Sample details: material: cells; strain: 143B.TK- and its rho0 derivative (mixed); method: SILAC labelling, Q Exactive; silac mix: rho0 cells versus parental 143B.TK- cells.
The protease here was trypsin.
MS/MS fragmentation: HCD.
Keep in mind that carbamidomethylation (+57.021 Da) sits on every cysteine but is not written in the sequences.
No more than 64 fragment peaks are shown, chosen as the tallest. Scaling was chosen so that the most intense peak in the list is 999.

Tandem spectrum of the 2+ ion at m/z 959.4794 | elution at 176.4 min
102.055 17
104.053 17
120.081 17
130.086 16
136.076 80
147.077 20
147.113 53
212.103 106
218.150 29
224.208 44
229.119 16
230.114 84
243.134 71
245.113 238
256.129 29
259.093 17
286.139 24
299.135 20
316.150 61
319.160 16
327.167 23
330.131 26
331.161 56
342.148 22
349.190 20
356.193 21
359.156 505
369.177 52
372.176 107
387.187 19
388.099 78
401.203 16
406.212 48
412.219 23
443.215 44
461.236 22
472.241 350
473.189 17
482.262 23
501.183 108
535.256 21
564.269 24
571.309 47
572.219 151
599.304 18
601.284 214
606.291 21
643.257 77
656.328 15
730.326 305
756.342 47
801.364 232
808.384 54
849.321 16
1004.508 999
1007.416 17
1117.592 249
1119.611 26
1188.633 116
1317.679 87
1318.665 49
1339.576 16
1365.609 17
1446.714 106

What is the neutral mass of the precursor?
First m/z − 1.00728, then × 2: 1916.944 Da.

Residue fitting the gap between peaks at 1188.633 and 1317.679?
The spacing of 129.046 matches glutamate (E), whose residue mass is 129.043.

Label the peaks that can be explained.
imm E (102.055) | imm M (104.053) | y1-NH3 (130.086) | y1 (147.113) | b2-H2O (212.103) | y2 (218.150) | int VE (229.119) | b2 (230.114) | int EL (243.134) | int EE (259.093) | int EEA (330.131) | a3 (331.161) | y3 (349.190) | b3 (359.156) | int ELE (372.176) | y4 (406.212) | int LEEA (443.215) | b4 (472.241) | y5 (535.256) | int PVTTAE (599.304) | b5 (601.284) | y6 (606.291) | b6 (730.326) | b7 (801.364) | y8 (808.384) | y10 (1004.508) | y11 (1117.592) | y12 (1188.633) | y13 (1317.679) | y14 (1446.714)

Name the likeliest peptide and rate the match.
[+43.0058]-SVELEEALPVTTAEGMAK
Estimated confidence: near certain, 99%
Could also be: none in contention

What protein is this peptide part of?
Histone H1.10 (H1-10, Q92522), residues 2 to 19.

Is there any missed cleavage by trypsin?
Missed sites: 0.

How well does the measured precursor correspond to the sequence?
theoretical_mz=959.4773; error=+2.2 ppm.

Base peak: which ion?
m/z 1004.508 represents y10, namely the last 10 residues (PVTTAEGMAK), charge 1+.